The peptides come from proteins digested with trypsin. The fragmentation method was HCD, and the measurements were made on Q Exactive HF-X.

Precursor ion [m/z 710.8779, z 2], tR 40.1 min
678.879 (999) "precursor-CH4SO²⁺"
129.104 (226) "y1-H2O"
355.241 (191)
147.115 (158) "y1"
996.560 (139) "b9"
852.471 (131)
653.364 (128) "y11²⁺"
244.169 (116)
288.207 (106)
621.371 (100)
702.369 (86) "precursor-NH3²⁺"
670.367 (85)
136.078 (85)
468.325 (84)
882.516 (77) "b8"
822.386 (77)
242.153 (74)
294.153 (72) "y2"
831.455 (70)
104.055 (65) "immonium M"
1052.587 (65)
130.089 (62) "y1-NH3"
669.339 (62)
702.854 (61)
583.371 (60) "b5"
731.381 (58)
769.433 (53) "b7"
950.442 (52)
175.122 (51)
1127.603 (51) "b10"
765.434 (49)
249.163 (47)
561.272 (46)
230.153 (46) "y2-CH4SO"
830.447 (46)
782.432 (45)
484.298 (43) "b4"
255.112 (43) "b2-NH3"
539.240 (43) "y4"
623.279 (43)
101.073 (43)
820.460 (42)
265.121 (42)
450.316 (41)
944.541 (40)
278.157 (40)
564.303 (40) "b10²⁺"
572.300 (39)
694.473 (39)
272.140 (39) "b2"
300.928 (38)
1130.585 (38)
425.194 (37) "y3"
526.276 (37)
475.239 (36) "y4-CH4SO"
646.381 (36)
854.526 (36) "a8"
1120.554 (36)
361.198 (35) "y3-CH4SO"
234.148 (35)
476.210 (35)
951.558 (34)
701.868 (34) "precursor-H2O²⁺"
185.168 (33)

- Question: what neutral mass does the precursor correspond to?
  1419.741 Da, where the mass equals 2 times (m/z − 1.00728).

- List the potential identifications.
  DRVIVEGINMM[Oxidation]K
Chance of being right: 95%